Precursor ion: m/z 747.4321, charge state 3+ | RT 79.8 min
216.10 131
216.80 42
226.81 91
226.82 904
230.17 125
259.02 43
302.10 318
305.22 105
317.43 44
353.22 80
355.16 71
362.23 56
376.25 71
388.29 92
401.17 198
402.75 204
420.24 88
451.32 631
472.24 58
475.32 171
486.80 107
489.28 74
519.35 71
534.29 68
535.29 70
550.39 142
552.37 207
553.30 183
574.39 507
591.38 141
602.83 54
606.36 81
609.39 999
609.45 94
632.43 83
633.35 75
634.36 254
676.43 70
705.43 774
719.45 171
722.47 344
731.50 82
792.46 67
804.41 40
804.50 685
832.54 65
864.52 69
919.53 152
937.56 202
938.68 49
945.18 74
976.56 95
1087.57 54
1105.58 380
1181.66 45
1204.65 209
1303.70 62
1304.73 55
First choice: (tmtpro)-GLVMVN(deam)GEVVSQLGTK(tmtpro) [secure, 99%]
Elemental formula: C86[13C]14H172N20[15N]4O30S; Monoisotopic mass: 2239.2743 Da; Mass error: +0.1 ppm; Backbone bonds with an ion: 13 of 15; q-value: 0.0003; From protein: Pseudouridylate synthase (rsuA2, Q6MLP0); Protein positions: 31-46; Organism: Bdellovibrio bacteriovorus; Neutral mass: 2239.274 Da; Order not shown by the fragments: G7-E8, S11-Q12
Fragment assignments: 451.32 -> y1, 552.37 -> y2, 609.39 -> y3, 722.47 -> y4, 937.56 -> y6, 362.23 -> b1, 475.32 -> b2, 574.39 -> b3, 705.43 -> b4, 804.50 -> b5, 919.53 -> b6, 1105.58 -> b8, 1204.65 -> b9, 591.38 -> y3-H2O, 1304.73 -> y10-NH3, 1087.57 -> b8-H2O, 216.10 -> int(SQ), 302.10 -> int(N(deam)GE), 401.17 -> int(VN(deam)GE), 305.22 -> cleaved tag

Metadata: enzyme=trypsin. Instrument for these spectra: Orbitrap Fusion Lumos.